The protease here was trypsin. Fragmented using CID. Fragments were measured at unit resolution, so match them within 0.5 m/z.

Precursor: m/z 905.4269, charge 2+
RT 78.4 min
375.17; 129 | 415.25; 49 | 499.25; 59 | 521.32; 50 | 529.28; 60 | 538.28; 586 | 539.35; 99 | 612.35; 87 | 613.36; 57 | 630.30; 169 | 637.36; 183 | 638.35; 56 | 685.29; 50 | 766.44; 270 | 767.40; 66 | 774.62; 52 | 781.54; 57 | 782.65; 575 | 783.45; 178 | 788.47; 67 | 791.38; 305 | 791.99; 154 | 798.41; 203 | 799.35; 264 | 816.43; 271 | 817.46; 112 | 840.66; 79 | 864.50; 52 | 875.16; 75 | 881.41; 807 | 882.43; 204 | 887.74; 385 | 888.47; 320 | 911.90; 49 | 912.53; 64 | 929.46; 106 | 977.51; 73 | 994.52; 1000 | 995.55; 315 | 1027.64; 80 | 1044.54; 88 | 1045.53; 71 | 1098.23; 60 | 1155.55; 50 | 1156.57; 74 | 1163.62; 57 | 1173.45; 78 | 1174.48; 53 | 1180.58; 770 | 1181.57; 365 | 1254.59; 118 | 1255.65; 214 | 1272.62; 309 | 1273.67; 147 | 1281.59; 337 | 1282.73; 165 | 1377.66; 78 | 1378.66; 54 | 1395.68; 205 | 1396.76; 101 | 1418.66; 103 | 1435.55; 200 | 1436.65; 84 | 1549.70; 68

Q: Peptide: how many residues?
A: Its length is 14 residues.

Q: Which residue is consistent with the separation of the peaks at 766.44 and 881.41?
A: Taking the difference yields 114.97, in agreement with aspartate (D), residue mass 115.03.

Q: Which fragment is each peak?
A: y3 = 375.17 | y4 = 538.28 | y5 = 637.36 | y6 = 766.44 | y7 = 881.41 | y8 = 994.52 | y9 = 1180.58 | y10 = 1281.59 | y11 = 1395.68 | y12 2+ = 791.38 | b3 = 415.25 | b4 = 529.28 | b5 = 630.30 | b6 = 816.43 | b7 = 929.46 | b8 = 1044.54 | b9 = 1173.45 | b10 = 1272.62 | b11 = 1435.55 | b12 = 1549.70 | y4-NH3 = 521.32 | y7-NH3 = 864.50 | y8-NH3 = 977.51 | y9-NH3 = 1163.62 | y11-H2O = 1377.66 | b5-H2O = 612.35 | b6-H2O = 798.41 | b6-NH3 = 799.35 | b7-NH3 = 912.53 | b9-H2O = 1155.55 | b9-NH3 = 1156.57 | b10-H2O = 1254.59 | b10-NH3 = 1255.65 | b11-NH3 = 1418.66 | a6 = 788.47 | y4 13C = 539.35 | y5 13C = 638.35 | y6 13C = 767.40 | b6 13C = 817.46 | y7 13C = 882.43 | y8 13C = 995.55 | b8 13C = 1045.53 | b9 13C = 1174.48 | y9 13C = 1181.57 | b10 13C = 1273.67 | y10 13C = 1282.73 | y11 13C = 1396.76 | b11 13C = 1436.65

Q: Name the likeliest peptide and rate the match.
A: IDWNTWLDEVYNNK
Match confidence: very high, 99%